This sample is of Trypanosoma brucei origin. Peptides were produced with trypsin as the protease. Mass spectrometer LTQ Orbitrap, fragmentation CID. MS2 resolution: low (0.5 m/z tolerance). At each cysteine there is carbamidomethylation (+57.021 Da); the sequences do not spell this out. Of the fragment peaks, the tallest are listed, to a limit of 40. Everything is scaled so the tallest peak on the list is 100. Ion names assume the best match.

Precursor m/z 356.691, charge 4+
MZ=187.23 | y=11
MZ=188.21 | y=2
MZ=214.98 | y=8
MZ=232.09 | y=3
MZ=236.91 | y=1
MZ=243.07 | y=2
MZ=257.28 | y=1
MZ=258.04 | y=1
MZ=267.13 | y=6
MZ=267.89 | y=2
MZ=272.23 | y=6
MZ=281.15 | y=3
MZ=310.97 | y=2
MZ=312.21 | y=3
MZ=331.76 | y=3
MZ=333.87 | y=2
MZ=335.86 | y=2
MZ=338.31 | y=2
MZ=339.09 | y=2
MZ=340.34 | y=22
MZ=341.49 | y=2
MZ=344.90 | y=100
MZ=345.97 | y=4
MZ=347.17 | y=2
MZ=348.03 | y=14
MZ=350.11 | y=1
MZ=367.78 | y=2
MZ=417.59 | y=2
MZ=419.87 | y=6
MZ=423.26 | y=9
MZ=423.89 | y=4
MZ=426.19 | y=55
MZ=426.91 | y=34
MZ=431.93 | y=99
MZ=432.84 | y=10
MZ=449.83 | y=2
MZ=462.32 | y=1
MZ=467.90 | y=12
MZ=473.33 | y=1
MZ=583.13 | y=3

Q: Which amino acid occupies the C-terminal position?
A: The residue is lysine (K).

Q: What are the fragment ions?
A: 367.78 is y6 2+; 467.90 is y8 2+; 281.15 is b5 2+; 426.91 is b11 3+; 423.26 is y7-H2O 2+; 243.07 is b2-NH3; 232.09 is a2; 431.93 is y11 3+ or y7 2+

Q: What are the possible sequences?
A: MKETAENFLGRK
Match confidence: 99%

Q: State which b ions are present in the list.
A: b5 and b11.

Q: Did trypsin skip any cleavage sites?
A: Cleavage was missed after K2 and R11, for a total of 2.